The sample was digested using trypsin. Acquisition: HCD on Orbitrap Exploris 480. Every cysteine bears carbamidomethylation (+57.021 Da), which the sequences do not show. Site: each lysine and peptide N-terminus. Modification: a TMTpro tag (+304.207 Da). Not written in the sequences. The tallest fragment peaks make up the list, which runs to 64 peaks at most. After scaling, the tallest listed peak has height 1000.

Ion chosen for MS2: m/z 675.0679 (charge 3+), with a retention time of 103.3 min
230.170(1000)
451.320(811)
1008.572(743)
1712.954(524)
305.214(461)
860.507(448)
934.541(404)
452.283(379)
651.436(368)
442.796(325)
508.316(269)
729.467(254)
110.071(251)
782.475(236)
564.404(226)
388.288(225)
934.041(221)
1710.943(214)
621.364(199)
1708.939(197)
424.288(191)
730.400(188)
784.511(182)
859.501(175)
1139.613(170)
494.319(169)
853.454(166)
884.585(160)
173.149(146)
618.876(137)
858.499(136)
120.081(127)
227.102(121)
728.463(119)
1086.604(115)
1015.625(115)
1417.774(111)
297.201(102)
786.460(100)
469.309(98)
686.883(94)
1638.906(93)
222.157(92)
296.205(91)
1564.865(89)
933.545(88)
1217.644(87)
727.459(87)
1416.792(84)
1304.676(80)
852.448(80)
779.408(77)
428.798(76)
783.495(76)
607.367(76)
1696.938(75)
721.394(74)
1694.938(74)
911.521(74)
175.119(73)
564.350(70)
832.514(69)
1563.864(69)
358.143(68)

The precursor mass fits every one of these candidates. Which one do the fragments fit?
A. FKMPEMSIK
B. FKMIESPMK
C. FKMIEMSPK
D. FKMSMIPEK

Result: A, FKMPEMSIK. Matches among the b and y ions: 16 for A, 9 for B, 9 for C and 9 for D.

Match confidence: 99%
Peak identities: imm(F) = 120.081 | intact tag = 305.214 | int MPE = 358.143 | a1 = 424.288 | b2++ = 442.796 | y1 = 451.320 | b1 = 452.283 | b3++ = 508.316 | y2 = 564.404 | b5++ = 621.364 | y3 = 651.436 | b6++ = 686.883 | b7-H2O++ = 721.394 | b7++ = 730.400 | y4 = 782.475 | y8++ = 786.460 | b2 = 884.585 | y5 = 911.521 | y6 = 1008.572 | b3 = 1015.625 | y7 = 1139.613